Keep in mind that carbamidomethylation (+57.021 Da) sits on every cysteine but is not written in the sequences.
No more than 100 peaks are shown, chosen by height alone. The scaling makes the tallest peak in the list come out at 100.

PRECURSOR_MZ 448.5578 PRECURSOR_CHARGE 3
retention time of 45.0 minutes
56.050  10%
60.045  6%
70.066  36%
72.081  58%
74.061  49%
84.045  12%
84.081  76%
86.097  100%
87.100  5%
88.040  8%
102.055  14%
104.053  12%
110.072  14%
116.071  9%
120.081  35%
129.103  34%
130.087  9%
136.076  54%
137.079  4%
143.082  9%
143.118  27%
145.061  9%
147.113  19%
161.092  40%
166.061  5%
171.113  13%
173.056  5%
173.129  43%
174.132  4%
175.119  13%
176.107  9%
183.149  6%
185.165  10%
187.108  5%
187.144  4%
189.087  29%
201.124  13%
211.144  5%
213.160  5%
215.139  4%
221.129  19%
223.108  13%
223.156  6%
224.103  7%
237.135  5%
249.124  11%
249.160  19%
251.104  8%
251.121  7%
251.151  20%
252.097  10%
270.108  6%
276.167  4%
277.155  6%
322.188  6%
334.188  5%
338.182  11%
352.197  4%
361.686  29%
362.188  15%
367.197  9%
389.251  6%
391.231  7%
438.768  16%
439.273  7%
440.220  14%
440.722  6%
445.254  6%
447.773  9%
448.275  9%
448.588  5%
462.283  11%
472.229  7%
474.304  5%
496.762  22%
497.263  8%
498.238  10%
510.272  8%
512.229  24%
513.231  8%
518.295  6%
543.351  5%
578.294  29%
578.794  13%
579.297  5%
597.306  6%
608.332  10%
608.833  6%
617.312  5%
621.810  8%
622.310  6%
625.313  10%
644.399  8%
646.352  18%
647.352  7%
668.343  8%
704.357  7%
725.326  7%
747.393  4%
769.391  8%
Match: TSYLNDEAKFR - 0.99
Elemental formula: C59H90N16O20
Calculated monoisotopic mass: 1342.6517 Da
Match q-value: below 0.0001
From protein: Transaldolase (CNAG_01984, J9VV89)
Location: 276-286
Taxon: Cryptococcus neoformans
Observed mass: 1342.652 Da
Residues the ladder does not order: N5-K9
Fragment assignments: imm(L/I) at 86.097, imm(K-NH3) at 84.081, imm(Y) at 136.076, a1 at 74.061, a2 at 161.092, imm(F) at 120.081, y9 2+ at 578.294, b2 at 189.087, y8 2+ at 496.762, imm(E) at 102.055, y7 2+ at 440.220, y9 2+ isotope at 578.794, y1 at 175.119, imm(E-H2O) at 84.045, y10 2+ at 621.810, imm(D) at 88.040, y8 2+ isotope at 497.263, y10 2+ isotope at 622.310, imm(S) at 60.045, y2 at 322.188, y7 2+ isotope at 440.722, y9 2+ 2nd isotope at 579.297, imm(L/I) isotope at 87.100, imm(Y) isotope at 137.079
Likely co-fragmented peptide: KPVHLTAVMGYK/3 at m/z 448.59, with y1 at 147.113, y3 at 367.197, b4 at 462.283, y4 at 498.238, y5 at 597.306, y6 at 668.343, y7 at 769.391

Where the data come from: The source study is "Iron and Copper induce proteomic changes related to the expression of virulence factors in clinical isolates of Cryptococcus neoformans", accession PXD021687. Species sampled: Cryptococcus neoformans VNI. Digestion enzyme: trypsin. MS used: Q Exactive HF.